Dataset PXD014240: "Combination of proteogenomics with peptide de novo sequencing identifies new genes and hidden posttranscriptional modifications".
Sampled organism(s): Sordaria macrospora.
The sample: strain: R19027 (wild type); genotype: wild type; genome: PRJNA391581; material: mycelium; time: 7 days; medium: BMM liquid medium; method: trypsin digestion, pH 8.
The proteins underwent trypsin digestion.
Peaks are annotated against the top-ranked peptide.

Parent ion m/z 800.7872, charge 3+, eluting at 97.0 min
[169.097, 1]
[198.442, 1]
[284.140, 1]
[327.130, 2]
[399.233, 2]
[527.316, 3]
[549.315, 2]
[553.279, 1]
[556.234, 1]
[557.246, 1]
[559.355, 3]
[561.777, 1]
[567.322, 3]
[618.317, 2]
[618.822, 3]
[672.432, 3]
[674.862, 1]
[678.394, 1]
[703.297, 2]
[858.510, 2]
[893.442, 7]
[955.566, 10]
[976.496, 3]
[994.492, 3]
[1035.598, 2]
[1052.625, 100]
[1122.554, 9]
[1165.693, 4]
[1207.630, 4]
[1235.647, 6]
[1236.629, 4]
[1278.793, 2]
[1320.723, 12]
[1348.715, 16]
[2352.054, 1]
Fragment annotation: 559.355 y5; 672.432 y6; 858.510 y7; 955.566 y8; 1052.625 y9; 1165.693 y10; 1278.793 y11; 399.233 b3; 567.322 b5; 893.442 b8; 994.492 b9; 1122.554 b10; 561.777 b10²⁺; 1235.647 b11; 618.317 b11²⁺; 1348.715 b12; 674.862 b12²⁺; 1035.598 y9-NH3; 549.315 b5-H2O; 976.496 b9-H2O; 1207.630 a11; 1320.723 a12; 169.097 int PA; 284.140 int PW; 327.130 int PND; 556.234 int PNDTQ; 678.394 int PPWIAI
Peptide candidates:
- ELRPAPNDTQLLPPWIAILSR (99%)
Chemical formula: C110H178N30O30 | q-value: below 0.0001 | Precursor neutral mass: 2399.340 Da | Order not shown by the fragments: E1-R3, P4-A5, P6-D8, A17-R21